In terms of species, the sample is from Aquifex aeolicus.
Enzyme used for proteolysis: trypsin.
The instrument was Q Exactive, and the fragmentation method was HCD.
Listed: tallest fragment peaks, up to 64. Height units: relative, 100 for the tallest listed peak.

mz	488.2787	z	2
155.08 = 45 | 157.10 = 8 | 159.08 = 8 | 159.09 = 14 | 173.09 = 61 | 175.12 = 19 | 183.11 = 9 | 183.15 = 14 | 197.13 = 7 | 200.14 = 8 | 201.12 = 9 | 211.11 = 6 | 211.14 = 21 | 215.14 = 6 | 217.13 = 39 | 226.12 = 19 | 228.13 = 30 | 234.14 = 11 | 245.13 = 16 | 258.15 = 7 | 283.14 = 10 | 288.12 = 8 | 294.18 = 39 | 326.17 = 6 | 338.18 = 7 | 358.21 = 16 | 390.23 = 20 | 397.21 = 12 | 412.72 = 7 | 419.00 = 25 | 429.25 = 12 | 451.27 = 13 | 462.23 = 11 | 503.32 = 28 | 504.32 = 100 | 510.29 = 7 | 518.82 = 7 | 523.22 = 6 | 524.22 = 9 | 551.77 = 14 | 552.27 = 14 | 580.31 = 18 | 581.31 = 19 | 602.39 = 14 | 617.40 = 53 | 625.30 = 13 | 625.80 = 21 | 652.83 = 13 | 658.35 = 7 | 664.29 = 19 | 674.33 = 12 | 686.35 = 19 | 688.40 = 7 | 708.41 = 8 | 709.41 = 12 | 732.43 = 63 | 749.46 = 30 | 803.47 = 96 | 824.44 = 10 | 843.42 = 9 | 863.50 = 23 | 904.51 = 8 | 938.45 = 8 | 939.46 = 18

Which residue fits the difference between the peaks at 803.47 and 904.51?
Gap of 101.04 observed, consistent with residue mass 101.05 for threonine (T).

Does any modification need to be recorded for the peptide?
No reportable modification.

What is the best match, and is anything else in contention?
ATADLPLFK, probability 99%

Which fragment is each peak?
294.18,y2
504.32,y4
617.40,y5
732.43,y6
803.47,y7
904.51,y8
173.09,b2
390.23,y3-NH3
155.08,b2-H2O
226.12,b3-H2O
183.15,internal LP-CO
211.14,internal LP
288.12,internal TAD
326.17,internal DLP
358.21,internal PLF
397.21,internal ADLP

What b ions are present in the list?
b2.